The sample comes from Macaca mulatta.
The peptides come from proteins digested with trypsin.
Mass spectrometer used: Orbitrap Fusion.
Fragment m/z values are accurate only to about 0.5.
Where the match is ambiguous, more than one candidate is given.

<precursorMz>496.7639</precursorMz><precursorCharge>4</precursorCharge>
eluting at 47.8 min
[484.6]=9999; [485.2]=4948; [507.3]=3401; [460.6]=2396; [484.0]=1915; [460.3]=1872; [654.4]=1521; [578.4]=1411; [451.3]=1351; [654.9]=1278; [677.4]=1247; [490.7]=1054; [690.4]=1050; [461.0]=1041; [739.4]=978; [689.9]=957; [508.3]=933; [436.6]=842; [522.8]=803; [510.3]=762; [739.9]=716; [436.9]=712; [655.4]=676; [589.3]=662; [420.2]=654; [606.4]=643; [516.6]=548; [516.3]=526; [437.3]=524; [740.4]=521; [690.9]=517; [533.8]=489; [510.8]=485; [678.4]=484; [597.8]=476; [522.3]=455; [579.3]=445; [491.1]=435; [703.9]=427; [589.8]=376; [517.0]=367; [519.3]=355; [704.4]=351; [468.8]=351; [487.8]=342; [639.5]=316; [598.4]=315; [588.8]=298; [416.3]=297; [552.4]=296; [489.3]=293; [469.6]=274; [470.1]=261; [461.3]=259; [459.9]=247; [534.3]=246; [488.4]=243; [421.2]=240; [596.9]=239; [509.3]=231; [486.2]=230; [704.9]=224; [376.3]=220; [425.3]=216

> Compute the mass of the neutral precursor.
Evaluating 4 × (m/z − 1.00728) gives 1983.026 Da.

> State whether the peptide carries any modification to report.
Yes. Modification entry: a TMTpro tag on the N-terminus.

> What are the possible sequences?
1. (+304.21)-AMAVLQHHDAVSGTSR [99%]

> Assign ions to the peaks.
b1 (376.3) | y4 (420.2) | y4 isotope (421.2) | y12+++ or b9+++ (436.6) | b10+++ (460.6) | y5 or b2 (507.3) | b3 (578.4) | b3 isotope (579.3) | y6 (606.4) | y12++ or b9++ (654.4) | y7 or b4 (677.4) | b10++ (689.9) | y14++ or b11++ (739.4)

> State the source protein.
Alpha-mannosidase (WDR83OS, F7BW43), residues 441 to 456; number of other genes with the same peptide: 2.

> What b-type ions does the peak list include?
b1, b3 and b10.